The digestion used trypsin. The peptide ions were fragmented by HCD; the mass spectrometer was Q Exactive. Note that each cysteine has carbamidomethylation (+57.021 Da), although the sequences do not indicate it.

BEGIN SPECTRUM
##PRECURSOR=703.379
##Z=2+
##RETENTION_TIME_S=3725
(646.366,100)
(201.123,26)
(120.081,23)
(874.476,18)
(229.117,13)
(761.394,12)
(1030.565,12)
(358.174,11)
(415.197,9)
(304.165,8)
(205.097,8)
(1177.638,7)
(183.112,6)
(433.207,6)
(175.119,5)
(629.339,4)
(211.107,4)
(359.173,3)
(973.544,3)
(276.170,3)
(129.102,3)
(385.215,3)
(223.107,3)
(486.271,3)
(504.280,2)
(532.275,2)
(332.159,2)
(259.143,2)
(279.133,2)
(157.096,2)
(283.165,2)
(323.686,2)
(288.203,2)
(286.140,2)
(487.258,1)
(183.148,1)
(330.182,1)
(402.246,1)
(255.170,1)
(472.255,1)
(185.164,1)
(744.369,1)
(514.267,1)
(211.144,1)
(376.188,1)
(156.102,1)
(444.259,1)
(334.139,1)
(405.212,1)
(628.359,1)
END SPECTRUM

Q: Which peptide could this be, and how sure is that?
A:
- EVFGVLDPFNIR (prob. 99%)

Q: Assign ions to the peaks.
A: Imm-F (120.08), internal GV-CO (129.10), internal GV (157.10), y1 (175.12), a2 (201.12), internal FG (205.10), b2-H2O (211.11), b2 (229.12), y2 (288.20), internal VFG (304.17), b3-H2O (358.17), internal PFN (359.17), b3 (376.19), y3-NH3 (385.22), y3 (402.25), a4 (405.21), b4-H2O (415.20), b4 (433.21), internal PFNI (472.26), a5 (504.28), b5-H2O (514.27), b5 (532.28), y5-NH3 (629.34), y5 (646.37), y6-NH3 (744.37), y6 (761.39), y7 (874.48), y8 (973.54), y9 (1030.57), y10 (1177.64)

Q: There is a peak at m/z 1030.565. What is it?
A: m/z 1030.565 is y9: the last 9 residues (GVLDPFNIR), charge 1+.